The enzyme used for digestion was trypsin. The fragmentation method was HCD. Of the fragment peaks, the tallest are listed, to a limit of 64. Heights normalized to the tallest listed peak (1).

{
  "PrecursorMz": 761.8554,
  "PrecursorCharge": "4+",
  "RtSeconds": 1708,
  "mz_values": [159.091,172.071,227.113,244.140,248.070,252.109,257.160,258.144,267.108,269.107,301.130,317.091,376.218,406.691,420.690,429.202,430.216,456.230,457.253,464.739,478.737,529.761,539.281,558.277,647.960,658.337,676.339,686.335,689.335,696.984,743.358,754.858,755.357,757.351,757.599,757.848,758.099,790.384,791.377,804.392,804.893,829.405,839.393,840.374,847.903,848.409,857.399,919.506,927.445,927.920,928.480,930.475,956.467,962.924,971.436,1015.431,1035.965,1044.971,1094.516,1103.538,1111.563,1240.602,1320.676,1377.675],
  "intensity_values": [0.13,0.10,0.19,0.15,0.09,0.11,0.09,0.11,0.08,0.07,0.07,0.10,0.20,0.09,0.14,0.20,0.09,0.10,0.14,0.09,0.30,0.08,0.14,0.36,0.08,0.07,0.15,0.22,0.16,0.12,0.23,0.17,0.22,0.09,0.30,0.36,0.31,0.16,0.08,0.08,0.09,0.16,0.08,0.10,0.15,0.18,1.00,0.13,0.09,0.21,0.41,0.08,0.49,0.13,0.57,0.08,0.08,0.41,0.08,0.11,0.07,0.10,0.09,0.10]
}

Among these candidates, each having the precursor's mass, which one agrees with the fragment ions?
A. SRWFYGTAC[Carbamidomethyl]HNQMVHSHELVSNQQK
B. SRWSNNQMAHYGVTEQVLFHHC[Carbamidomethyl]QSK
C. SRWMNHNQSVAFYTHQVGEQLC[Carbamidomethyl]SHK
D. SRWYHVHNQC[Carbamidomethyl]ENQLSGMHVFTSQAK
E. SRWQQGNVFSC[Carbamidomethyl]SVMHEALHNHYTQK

Select E (SRWQQGNVFSC[Carbamidomethyl]SVMHEALHNHYTQK). A count of matched b and y ions gives 2 for A, 3 for B, 3 for C, 3 for D and 27 for E.

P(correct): 0.99
Marked peaks:
159.09 → immonium W
172.07 → internal GN
227.11 → b(2)-NH3
244.14 → b(2)
248.07 → internal SC[Carbamidomethyl]
252.11 → internal HN
257.16 → y(2)-H2O
258.14 → y(2)-NH3
267.11 → internal HE
269.11 → internal MH
301.13 → internal HY
376.22 → y(3)
420.69 → b(7)-NH3++
429.20 → b(7)++
430.22 → b(3)
478.74 → b(8)++
539.28 → y(4)
558.28 → b(4)
647.96 → y(16)+++
658.34 → a(5)
676.34 → y(5)
686.34 → b(5)
689.34 → y(11)++
696.98 → y(17)+++
743.36 → b(6)
754.86 → y(12)++
755.36 → y(12)++ 13C
757.35 → parent-H2O++++
757.60 → parent-NH3++++
757.85 → parent-NH3++++ 13C
758.10 → parent-NH3++++ 13C2
790.38 → y(6)
804.39 → y(13)++
804.89 → y(13)++ 13C
829.41 → a(7)
839.39 → b(7)-H2O
840.37 → b(7)-NH3
847.90 → y(14)++
848.41 → y(14)++ 13C
857.40 → b(7)
927.45 → y(7)
927.92 → y(15)++
956.47 → b(8)
962.92 → y(16)-NH3++
971.44 → y(16)++
1035.97 → y(17)-H2O++
1044.97 → y(17)++
1103.54 → b(9)
1111.56 → y(9)
1240.60 → y(10)
1377.68 → y(11)